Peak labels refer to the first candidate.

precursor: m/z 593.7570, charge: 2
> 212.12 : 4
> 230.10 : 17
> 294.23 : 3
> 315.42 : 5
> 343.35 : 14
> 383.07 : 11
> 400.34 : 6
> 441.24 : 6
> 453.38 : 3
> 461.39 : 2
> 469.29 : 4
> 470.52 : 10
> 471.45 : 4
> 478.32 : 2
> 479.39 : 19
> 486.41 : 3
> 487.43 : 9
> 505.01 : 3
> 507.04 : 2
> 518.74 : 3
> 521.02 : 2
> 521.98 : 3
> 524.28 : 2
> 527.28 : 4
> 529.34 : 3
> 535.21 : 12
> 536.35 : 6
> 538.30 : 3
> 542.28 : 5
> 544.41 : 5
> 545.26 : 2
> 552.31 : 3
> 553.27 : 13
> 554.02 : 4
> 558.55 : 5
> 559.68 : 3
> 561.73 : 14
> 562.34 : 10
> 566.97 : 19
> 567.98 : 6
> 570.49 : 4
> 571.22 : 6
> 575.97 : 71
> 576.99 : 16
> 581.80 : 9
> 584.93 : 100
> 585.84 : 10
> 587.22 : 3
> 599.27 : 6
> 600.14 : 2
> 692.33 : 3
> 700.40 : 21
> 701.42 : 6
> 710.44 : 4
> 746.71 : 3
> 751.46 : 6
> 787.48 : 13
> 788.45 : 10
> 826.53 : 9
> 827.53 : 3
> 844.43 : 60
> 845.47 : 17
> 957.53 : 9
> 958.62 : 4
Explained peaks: 294.23 is y2 +M[Oxidation]K, 441.24 is y3 +M[Oxidation], 542.28 is y4 +T, 599.27 is y5 +G, 700.40 is y6 +T, 787.48 is y7 +S, 844.43 is y8 +G, 957.53 is y9 +L, 479.39 is y9^2+, 230.10 is b2 +DN, 343.35 is b3 +L, 400.34 is b4 +G, 487.43 is b5 +S, 524.28 is y4-H2O, 212.12 is b2-H2O, 383.07 is b4-NH3, 469.29 is b5-H2O, 470.52 is y9-H2O^2+ or b5-NH3, 584.93 is parent-H2O^2+, 600.14 is y5 iso1, 701.42 is y6 iso1, 845.47 is y8 iso1, 958.62 is y9 iso1
Matches:
1. DNLGSTGTM[Oxidation]M[Oxidation]K, 99%
Calculated monoisotopic mass: 1185.5006 Da | Bonds covered: 8 of 10 | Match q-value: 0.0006 | Observed mass: 1185.499 Da | Order taken from the database: D1-N2, M10-K11

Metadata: Species in the dataset: Bathymodiolus thermophilus and Bathymodiolus azoricus. Sample details: material: gill tissue. Proteins were subjected to digestion with trypsin. Fragment m/z values are accurate only to about 0.5.